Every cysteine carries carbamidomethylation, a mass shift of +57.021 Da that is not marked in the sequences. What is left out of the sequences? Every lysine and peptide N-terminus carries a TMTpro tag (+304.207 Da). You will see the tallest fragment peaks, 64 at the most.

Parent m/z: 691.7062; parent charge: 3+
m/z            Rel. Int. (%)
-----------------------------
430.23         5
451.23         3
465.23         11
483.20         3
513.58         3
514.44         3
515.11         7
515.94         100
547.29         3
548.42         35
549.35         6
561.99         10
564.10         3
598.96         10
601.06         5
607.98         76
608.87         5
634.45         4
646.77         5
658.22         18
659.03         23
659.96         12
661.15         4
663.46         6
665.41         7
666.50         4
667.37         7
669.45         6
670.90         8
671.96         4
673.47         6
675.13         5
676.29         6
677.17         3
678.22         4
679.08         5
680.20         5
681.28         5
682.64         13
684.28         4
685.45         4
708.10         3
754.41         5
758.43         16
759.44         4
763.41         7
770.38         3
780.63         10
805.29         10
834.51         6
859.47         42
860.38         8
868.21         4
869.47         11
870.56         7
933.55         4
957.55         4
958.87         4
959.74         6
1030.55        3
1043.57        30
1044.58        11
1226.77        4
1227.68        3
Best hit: CPPVTPSPPCQPK (99%)
Theoretical neutral mass: 2072.1044 Da | Mass error: -3.7 ppm | Matched intensity: 61% | Order not shown by the fragments: P2-V4, P6-S7, P9-Q11
Annotated peaks: y1+ (451.23), b1+ (465.23), y6++ (515.94), y2+ (548.42), y2+ M+1 (549.35), b8-H2O++ (561.99), y8-H2O++ (598.96), y8++ (607.98), y9++ (658.22), b4+ (758.43), b4+ M+1 (759.44), b11++ (763.41), y12++ (805.29), b5+ (859.47), b5+ M+1 (860.38), y5+ (933.55), y6+ (1030.55), b7+ (1043.57), b7+ M+1 (1044.58)

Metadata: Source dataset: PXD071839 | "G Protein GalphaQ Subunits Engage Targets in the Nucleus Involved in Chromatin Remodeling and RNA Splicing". Material from Homo sapiens was analysed. Proximity labeling screen to identify signaling partners of the G protein alpha subunit Galphaq in HEK293A cells using TurboID fused to wild-type or constitutively active (Q209L) Galphaq, with a plasma membrane-targeted TurboID-CaaX as a non-specific control, each in triplicate. Biotinylated proteins were captured by streptavidin and quantified by TMT10plex multiplexed LC-MS/MS. Recorded for this sample: strain: HEK293A; material: cells; extract: streptavidin pulldown of biotinylated proteins; multiplexed conditions: Galphaq(Q209L)-TurboID, Galphaq(wild type)-TurboID, TurboID-CaaX control. Digestion: trypsin. Instrument and fragmentation method: Orbitrap Fusion, CID. Expect fragment mass errors of up to 0.5 m/z.